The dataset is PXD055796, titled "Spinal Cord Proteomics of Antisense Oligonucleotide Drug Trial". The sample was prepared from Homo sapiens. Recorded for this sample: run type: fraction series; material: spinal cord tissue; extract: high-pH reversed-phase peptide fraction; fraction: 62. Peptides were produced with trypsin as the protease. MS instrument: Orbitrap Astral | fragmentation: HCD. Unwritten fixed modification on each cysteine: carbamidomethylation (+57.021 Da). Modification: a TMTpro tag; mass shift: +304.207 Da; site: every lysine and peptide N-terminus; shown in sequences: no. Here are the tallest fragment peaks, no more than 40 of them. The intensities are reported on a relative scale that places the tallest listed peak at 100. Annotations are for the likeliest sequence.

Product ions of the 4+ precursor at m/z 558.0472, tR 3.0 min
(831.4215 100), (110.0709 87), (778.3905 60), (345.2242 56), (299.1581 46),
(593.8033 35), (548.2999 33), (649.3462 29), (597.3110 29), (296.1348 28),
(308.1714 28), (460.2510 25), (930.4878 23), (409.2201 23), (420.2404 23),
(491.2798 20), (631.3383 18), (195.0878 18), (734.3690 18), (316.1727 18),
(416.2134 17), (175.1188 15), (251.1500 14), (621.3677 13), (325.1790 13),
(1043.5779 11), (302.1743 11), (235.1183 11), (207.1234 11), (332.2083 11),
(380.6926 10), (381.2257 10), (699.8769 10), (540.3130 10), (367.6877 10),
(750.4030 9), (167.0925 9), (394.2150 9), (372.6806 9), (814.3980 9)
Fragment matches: y1 +R (175.1188); y3 +GL (345.2242); y4 +D (460.2510); y5 +H (597.3110); y5^2 (299.1581); y6 +H (734.3690); y6^2 (367.6877); y7 +P (831.4215); y7^2 (416.2134); y8 +V (930.4878); y9 +L (1043.5779); y10^3 +H (394.2150); b1 +D (420.2404); b2 +A (491.2798); b3 +G (548.2999); b4 +T (649.3462); b5 +E (778.3905); b9^2 (593.8033); b11^2 +LV (699.8769); y7-NH3 (814.3980); b4-H2O (631.3383); int GH-CO (167.0925); int GH (195.0878); int PH-CO (207.1234); int PH (235.1183); int HL (251.1500); int TGH (296.1348); int GHL (308.1714); int LTGH (409.2201); imm H (110.0709)
Putative IDs:
1. DAGTELTGHLVPHHDGLR: very high
Elemental formula: C90[13C]7H154N28[15N]2O30
Bond coverage: 14 of 17
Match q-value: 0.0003
Protein: Cadherin EGF LAG seven-pass G-type receptor 2 (CELSR2, Q9HCU4)
Residues: 74-91
Organism: Homo sapiens
Measured neutral mass: 2228.160 Da